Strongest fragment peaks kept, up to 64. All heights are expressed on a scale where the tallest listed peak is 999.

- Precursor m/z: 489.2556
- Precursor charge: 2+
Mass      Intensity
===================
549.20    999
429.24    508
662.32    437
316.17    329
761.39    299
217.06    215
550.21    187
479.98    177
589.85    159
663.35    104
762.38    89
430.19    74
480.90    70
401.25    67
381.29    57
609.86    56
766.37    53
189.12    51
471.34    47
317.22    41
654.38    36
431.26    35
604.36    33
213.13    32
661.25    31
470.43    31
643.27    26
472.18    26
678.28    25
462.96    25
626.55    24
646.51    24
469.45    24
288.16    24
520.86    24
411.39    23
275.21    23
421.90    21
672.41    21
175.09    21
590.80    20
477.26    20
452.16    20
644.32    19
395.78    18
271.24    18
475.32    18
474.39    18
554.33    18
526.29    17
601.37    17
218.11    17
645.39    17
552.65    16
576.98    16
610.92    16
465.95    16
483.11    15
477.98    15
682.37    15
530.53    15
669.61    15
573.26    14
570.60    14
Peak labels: 175.09: y1 | 549.20: y4 | 275.21: y4²⁺ | 662.32: y5 | 761.39: y6 | 381.29: y6²⁺ | 217.06: b2 | 316.17: b3 | 429.24: b4 | 189.12: a2 | 288.16: a3 | 401.25: a4 | 479.98: prec-H2O²⁺ | 430.19: b4 isotope | 550.21: y4 isotope | 663.35: y5 isotope | 762.38: y6 isotope
Sequence: SEVLPYNR [confident]
Mods: none | Calculated mass: 976.4978 Da | Explained intensity: 74% | Bonds covered: 4 of 7 | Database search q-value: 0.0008 | Precursor neutral mass: 976.497 Da | Order taken from the database: S1-E2, P5-N7

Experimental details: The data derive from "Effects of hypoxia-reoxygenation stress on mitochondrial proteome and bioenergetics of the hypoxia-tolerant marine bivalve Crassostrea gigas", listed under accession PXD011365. Sample species: Magallana gigas. Sample conditions: material: gill mitochondria; extract: phosphoprotein-enriched mitochondrial proteins. The proteins were cleaved with trypsin. Expect fragment mass errors of up to 0.5 m/z.